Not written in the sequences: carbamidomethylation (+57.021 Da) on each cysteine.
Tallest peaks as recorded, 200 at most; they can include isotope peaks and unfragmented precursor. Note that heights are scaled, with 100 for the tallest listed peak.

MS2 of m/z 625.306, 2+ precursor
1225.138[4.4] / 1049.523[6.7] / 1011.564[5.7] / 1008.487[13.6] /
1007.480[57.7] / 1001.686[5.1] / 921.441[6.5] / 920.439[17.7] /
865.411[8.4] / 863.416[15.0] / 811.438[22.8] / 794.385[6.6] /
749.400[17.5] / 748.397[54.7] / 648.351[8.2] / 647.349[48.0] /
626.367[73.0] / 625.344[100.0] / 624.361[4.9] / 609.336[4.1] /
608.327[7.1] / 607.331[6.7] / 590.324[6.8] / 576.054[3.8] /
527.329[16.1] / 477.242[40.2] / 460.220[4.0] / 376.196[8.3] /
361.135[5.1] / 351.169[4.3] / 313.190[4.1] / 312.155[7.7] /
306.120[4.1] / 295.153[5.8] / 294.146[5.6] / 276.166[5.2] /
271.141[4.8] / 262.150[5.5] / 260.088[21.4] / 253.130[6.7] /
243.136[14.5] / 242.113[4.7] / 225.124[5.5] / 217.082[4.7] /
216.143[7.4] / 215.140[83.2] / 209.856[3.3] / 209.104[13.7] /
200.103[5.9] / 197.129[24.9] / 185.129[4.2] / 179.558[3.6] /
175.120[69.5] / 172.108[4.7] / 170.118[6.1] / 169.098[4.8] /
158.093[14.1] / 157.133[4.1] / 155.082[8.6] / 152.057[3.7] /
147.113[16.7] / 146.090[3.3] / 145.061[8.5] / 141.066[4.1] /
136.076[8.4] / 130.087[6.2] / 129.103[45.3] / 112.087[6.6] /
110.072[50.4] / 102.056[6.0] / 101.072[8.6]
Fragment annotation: y1 at 175.120 | y2 at 262.150 | y3 at 376.196 | y4 at 477.242 | y5 at 590.324 | y6 at 647.349 | y7 at 748.397 | y8 at 863.416 | y9 at 920.439 | y10 at 1007.480 | b2 at 243.136 | y1-NH3 at 158.093 | y4-NH3 at 460.220 | b2-H2O at 225.124 | b3-H2O at 312.155 | a1 at 102.056 | a2 at 215.140 | internal SG at 145.061 | internal DT at 217.082 | internal SGD at 260.088 | internal SGDT at 361.135 | Imm-R-NH3 at 112.087 | a2 isotope at 216.143 | y6 isotope at 648.351 | y7 isotope at 749.400 | y9 isotope at 921.441 | y10 isotope at 1008.487
Candidate: ELSGDTGLTNSR, 0.99
PTMs: none
Molecular formula: C49H84N16O22
Calculated monoisotopic mass: 1248.5946 Da
Bonds covered: 10 of 11
Protein match: PUM-HD domain-containing protein (NCU16560, V5IR29)
Organism: Neurospora crassa
Order not shown by the fragments: E1-L2

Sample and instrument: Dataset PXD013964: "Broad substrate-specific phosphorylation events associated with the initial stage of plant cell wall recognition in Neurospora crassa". The sample derives from Neurospora crassa. Experimental condition: strain: FGSC 2489; genotype: wild type; medium: Vogel's salts, pre-grown on 2% sucrose; treatment: cellobiose; dose: 0.5%; time: 2 minute. For digestion, trypsin was used. Instrument for these spectra: Q Exactive.